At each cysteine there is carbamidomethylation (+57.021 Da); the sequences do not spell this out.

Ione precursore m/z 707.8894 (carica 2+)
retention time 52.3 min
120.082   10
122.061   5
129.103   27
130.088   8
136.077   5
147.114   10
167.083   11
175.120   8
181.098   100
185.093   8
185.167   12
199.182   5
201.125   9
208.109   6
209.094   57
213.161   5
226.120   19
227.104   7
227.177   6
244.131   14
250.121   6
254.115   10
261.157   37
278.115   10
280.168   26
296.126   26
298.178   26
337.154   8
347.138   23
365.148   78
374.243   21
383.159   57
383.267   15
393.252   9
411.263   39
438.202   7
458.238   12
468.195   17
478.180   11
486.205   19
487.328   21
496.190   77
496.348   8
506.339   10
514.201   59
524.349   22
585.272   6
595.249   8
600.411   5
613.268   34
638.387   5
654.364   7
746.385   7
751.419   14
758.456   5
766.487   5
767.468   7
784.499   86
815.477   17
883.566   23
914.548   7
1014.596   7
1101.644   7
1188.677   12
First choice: [+42.0106]-SPSSMVPSILINK [99%]
Mods: acetylation on the N-terminus
Chemical formula: C62H107N15O20S
Calculated monoisotopic mass: 1413.7538 Da
Protein match: Glutathione hydrolase 5 proenzyme (GGT5, P36269)
Precursor neutral mass: 1413.764 Da
Explained peaks: {"y1-H2O": 129.10, "y1-NH3": 130.09, "y1": 147.11, "int. PS-H2O": 167.08, "int. PS": 185.09, "int. IL-CO": 199.18, "int. SI": 201.13, "b2-H2O": 209.09, "b2": 227.10, "int. IL": 227.18, "y2-NH3": 244.13, "y2": 261.16, "int. PSI-H2O": 280.17, "b3-H2O": 296.13, "int. PSI": 298.18, "y3": 374.24, "b4-H2O": 383.16, "int. PSIL": 411.26, "y4": 487.33, "b5-H2O": 514.20, "int. PSILI": 524.35, "y5": 600.41, "b6-H2O": 613.27, "int. PSILIN": 638.39, "y7-H2O": 766.49, "y7-NH3": 767.47, "y7": 784.50, "y8": 883.57, "y9": 1014.60, "y10": 1101.64, "y11": 1188.68}

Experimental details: Species of origin: Homo sapiens. The enzyme used for digestion was trypsin. The data were collected using HCD fragmentation.